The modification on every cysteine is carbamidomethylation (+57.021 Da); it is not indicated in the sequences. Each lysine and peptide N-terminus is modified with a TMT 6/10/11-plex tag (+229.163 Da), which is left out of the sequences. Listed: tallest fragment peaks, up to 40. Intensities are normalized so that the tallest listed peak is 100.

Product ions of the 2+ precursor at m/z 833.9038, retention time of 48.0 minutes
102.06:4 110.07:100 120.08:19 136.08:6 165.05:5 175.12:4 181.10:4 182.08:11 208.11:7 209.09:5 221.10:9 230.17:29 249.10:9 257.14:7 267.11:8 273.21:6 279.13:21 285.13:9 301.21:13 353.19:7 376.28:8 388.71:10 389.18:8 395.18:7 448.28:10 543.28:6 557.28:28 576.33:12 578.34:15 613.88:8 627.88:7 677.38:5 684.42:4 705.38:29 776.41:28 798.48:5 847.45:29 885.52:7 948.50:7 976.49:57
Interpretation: AFQEAAEHFQPY
Confidence in the match: strong
Calculated monoisotopic mass: 1665.7990 Da | Precursor error: -3.6 ppm | Backbone bonds with an ion: 10 of 11 | Source protein: Calsequestrin-2 (Casq2, O09161) | Protein positions: 181-192 | Protein's organism: Mus musculus | Neutral mass: 1665.793 Da | Cleavage: one end was not made by the enzyme | Residues whose order the peaks leave open: F9-Q10
Fragment matches: 182.08 = y(1), 279.13 = y(2), 301.21 = b(1), 448.28 = b(2), 576.33 = b(3), 705.38 = b(4), 776.41 = b(5), 847.45 = b(6), 976.49 = b(7), 557.28 = b(8)++, 389.18 = y(3)-H2O, 273.21 = a(1), 677.38 = a(4), 948.50 = a(7), 249.10 = int. EH-H2O, 257.14 = int. HF-CO, 267.11 = int. EH, 285.13 = int. HF, 102.06 = Imm-E, 110.07 = Imm-H, 120.08 = Imm-F, 136.08 = Imm-Y, 230.17 = cleaved tag

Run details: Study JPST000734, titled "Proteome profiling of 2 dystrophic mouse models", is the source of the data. Material from Mus musculus was analysed. Recorded for this sample: strain: C57BL/6 background; material: tibialis anterior muscle; health: mixed: healthy and Duchenne muscular dystrophy models; time: 16 weeks of age; multiplexed genotypes: wild type, mdx, mdx52 (3 mice each); fraction: IEF fraction 47. Cleaved with trypsin. Data were collected with HCD fragmentation on Q Exactive.